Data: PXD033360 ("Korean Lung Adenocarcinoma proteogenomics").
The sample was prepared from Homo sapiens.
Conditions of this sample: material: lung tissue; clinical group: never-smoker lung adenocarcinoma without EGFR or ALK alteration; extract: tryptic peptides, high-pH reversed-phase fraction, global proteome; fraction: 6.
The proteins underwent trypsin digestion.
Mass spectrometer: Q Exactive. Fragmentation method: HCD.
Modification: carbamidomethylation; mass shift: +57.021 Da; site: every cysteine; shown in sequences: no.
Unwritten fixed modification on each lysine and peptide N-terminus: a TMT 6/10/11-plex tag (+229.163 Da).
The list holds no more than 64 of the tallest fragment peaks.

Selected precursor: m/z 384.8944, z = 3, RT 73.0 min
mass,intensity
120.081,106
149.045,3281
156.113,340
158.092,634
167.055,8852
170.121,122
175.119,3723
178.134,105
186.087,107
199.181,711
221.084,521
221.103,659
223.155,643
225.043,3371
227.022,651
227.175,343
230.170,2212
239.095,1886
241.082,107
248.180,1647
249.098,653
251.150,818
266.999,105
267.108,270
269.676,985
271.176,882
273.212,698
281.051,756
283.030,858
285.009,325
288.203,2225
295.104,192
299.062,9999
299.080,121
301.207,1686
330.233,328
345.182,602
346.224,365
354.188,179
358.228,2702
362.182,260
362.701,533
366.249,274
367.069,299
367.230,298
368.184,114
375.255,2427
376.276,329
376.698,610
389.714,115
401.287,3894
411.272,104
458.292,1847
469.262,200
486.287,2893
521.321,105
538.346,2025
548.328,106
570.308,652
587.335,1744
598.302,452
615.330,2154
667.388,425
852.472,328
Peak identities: y1+ = 175.12, y2+ = 288.20, y3+ = 401.29, y4+ = 538.35, y4++ = 269.68, y5+ = 667.39, y7+ = 852.47, b1+ = 301.21, b2+ = 358.23, b3+ = 486.29, b4+ = 615.33, b5++ = 376.70, y1-NH3+ = 158.09, y2-NH3+ = 271.18, y4-NH3+ = 521.32, y6-NH3++ = 389.71, b3-NH3+ = 469.26, b4-NH3+ = 598.30, b5-NH3++ = 368.18, a1+ = 273.21, a2+ = 330.23, a3+ = 458.29, a4+ = 587.34, tag ion = 230.17
First choice: AGQEHLLR - almost certain, 99%
Modifications: only the fixed ones
Chemical formula: C47[13C]4H86N15[15N]O14
Precursor error: -0.0 ppm
Matched intensity: 43%
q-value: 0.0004
Residues whose order the peaks leave open: none